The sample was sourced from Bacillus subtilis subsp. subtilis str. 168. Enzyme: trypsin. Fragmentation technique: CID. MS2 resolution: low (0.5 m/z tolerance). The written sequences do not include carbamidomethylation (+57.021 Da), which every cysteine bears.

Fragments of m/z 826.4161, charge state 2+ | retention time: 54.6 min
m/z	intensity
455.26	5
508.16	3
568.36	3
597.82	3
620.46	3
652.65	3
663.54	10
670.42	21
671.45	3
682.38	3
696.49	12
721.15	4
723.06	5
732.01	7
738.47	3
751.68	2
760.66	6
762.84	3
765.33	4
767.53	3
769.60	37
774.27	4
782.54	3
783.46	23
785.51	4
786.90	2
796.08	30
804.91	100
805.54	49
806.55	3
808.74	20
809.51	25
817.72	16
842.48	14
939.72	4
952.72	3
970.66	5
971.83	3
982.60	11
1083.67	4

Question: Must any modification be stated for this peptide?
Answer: Yes, this peptide has carbamylation on the N-terminus.

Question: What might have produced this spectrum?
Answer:
1) [Carbamyl]-APDLELKGDHGETVK	85%

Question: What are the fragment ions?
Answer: 670.42 = y6, 785.51 = y7 +D, 842.48 = y8 +G, 970.66 = y9 +K, 1083.67 = y10 +L, 663.54 = y12++ +LE, 721.15 = y13++ +D, 769.60 = y14++ +P, 682.38 = b6, 982.60 = b9 +KGD, 767.53 = y7-H2O, 782.54 = a7, 817.72 = parent-H2O++, 671.45 = y6 isotope, 971.83 = y9 isotope

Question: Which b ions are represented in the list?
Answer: b6 and b9.

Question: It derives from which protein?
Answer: Peroxiredoxin Bcp (ygaF, Q796Y8), residues 9 to 23.